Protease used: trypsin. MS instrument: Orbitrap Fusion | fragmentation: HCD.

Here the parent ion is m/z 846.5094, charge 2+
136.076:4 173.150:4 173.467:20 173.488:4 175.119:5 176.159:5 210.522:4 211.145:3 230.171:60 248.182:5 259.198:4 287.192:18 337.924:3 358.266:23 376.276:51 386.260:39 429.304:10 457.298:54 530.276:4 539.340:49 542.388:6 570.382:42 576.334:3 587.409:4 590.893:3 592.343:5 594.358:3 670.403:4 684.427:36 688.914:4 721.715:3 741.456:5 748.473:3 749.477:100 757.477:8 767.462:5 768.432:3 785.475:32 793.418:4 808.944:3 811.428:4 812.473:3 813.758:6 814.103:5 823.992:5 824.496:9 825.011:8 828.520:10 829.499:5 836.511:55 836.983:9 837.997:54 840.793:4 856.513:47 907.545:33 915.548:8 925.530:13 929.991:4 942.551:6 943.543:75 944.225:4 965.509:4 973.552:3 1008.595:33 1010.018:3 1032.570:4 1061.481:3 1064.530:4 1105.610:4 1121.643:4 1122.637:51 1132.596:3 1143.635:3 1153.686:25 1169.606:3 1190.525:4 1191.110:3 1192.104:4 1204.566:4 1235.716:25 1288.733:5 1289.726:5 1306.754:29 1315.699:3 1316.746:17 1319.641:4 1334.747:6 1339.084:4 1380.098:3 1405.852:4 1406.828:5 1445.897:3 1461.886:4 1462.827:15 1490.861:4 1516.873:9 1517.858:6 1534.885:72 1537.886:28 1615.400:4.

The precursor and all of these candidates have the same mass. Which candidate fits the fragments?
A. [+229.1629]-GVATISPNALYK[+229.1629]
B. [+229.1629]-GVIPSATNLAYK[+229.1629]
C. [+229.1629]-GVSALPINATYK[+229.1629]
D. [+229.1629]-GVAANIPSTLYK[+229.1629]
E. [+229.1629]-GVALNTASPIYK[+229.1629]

Option E: [+229.1629]-GVALNTASPIYK[+229.1629].

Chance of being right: 99%
Fragment matches:
749.477,y4
943.543,b8
230.171,whole tag
836.511,y5
457.298,b3
837.997,precursor-17^2
376.276,y1
1122.637,y8
539.340,y2
856.513,b7
570.382,b4
386.260,b2
684.427,b5
1008.595,y7
907.545,y6
785.475,b6
1306.754,y10
1153.686,b10
1235.716,y9
358.266,a2
287.192,b1
1316.746,b11
925.530,b8-18
429.304,a3
828.520,a7
915.548,a8
757.477,a6
542.388,a4
1289.726,y10-17
1288.733,y10-18
767.462,b6-18
1105.610,y8-17
259.198,a1
136.076,imm Y
211.145,internal-PI